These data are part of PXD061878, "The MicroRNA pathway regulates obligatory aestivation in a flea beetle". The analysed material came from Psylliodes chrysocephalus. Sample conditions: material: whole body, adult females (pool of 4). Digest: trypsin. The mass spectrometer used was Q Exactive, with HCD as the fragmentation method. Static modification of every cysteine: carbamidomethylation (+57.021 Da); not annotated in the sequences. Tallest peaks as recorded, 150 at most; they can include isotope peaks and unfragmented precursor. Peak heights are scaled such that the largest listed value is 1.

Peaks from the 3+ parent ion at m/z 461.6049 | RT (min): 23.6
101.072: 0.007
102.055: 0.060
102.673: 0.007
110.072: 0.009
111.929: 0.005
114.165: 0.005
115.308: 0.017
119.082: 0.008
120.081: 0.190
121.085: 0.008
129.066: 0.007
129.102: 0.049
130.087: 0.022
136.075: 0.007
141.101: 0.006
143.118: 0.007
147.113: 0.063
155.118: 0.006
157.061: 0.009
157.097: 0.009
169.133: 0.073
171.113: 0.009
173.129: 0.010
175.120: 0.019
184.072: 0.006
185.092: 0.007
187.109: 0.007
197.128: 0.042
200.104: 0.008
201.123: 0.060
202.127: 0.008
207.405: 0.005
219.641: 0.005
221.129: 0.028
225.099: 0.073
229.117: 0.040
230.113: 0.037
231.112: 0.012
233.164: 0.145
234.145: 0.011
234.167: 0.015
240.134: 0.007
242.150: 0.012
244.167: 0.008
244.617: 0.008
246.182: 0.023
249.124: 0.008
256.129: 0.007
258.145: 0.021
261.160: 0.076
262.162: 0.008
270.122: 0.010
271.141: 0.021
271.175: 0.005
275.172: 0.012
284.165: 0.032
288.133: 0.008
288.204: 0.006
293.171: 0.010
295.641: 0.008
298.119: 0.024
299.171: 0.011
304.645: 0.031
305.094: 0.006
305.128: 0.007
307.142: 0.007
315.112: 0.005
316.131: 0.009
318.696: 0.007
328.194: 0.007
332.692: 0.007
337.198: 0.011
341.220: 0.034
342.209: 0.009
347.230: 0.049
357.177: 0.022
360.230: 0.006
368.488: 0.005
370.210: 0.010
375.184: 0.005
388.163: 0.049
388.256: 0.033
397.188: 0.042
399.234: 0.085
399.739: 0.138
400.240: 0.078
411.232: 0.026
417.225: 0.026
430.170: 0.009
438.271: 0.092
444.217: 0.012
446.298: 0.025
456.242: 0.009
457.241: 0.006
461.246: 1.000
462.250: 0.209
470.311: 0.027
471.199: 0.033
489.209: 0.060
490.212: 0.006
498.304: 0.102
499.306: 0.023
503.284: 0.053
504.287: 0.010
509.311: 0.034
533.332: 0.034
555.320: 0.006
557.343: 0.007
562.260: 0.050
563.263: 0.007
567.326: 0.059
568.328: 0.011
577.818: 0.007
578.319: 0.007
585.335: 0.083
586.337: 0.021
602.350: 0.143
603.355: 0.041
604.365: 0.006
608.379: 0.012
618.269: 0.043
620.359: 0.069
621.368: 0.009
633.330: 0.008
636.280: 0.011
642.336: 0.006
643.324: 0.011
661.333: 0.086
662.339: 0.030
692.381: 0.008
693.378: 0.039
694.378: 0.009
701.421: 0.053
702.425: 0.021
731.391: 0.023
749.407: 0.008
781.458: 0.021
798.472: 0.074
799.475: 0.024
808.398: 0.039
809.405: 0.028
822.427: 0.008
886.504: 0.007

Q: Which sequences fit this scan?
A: KAGAAVSPVVDLQK, very high

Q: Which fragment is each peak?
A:
m/z 101.072: Imm-Q
m/z 120.081: b3-H2O++
m/z 129.102: y1-H2O+
m/z 130.087: y1-NH3+
m/z 147.113: y1+
m/z 200.104: internal AGA
m/z 240.134: b3-NH3+
m/z 242.150: internal AAV
m/z 258.145: y2-NH3+
m/z 271.141: internal AGAA
m/z 275.172: y2+
m/z 284.165: b7-H2O++
m/z 293.171: b7++
m/z 299.171: internal GAAV
m/z 328.194: b4+
m/z 332.692: b8-H2O++
m/z 342.209: y6-H2O++
m/z 357.177: internal DLQ
m/z 388.256: y3+
m/z 399.234: b5+
m/z 399.739: y7++
m/z 400.240: y7++ iso1
m/z 456.242: internal VDLQ
m/z 470.311: a6+
m/z 498.304: b6+
m/z 499.306: b6+ iso1
m/z 503.284: y4+
m/z 504.287: y4+ iso1
m/z 555.320: y11-NH3++
m/z 557.343: a7+
m/z 567.326: b7-H2O+
m/z 568.328: b7-H2O+ iso1
m/z 585.335: b7+
m/z 586.337: b7+ iso1
m/z 602.350: y5+
m/z 603.355: y5+ iso1
m/z 701.421: y6+
m/z 702.425: y6+ iso1
m/z 781.458: b9+
m/z 798.472: y7+
m/z 799.475: y7+ iso1

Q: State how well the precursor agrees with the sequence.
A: From the calculated m/z, 461.6049, an error of 0.0 ppm follows.

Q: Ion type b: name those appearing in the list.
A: b4, b5, b6, b7 and b9.

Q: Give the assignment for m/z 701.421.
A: The ion observed at m/z 701.421 is y6+. It represents the last 6 residues (VVDLQK), charge 1+.